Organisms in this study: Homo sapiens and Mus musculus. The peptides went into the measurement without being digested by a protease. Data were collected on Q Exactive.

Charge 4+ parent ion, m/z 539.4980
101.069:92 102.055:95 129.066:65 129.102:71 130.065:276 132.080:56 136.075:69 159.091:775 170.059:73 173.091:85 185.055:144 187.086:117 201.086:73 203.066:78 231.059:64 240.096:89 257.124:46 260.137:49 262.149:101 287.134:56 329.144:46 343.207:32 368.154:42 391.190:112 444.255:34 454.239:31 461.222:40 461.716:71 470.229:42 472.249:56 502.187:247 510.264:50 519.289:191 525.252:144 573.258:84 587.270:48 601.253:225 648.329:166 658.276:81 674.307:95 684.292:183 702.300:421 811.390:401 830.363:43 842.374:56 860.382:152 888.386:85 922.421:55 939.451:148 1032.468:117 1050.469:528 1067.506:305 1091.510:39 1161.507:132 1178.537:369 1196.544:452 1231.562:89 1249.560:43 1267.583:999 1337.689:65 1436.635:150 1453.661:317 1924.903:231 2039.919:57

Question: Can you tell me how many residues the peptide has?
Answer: The peptide has 17 residues.

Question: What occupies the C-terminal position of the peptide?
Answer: Serine, S.

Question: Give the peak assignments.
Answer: y2 = 262.149, y3 = 391.190, y4 = 519.289, y5 = 648.329, y6 = 811.390, y7 = 939.451, y7++ = 470.229, y8 = 1067.506, y9 = 1196.544, y10 = 1267.583, y11 = 1453.661, y15 = 1924.903, y16 = 2039.919, b2 = 231.059, b4 = 502.187, b5 = 601.253, b6 = 702.300, b7 = 888.386, y7-NH3 = 922.421, y7-H2O++ = 461.222, y7-NH3++ = 461.716, y8-NH3 = 1050.469, y8-H2O++ = 525.252, y9-H2O = 1178.537, y11-NH3 = 1436.635, b6-H2O = 684.292, a2 = 203.066, a5 = 573.258, a6 = 674.307, a7 = 860.382, int. AE-CO = 173.091, int. AE = 201.086, int. QQ = 257.124, int. AEQ = 329.144, int. DRVT = 472.249, imm. Q = 101.069, imm. E = 102.055, imm. Y = 136.075, imm. W = 159.091

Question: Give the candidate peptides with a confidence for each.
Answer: DDDRVTWAEQQYEKERS [confident]

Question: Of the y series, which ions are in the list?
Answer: y2, y3, y4, y5, y6, y7, y8, y9, y10, y11, y15 and y16.

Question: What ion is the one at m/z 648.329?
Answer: The signal at m/z 648.329 corresponds to y5, namely the last 5 residues (EKERS), charge 1+.

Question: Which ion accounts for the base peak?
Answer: What appears at m/z 1267.583 is y10, namely the last 10 residues (AEQQYEKERS), charge 1+.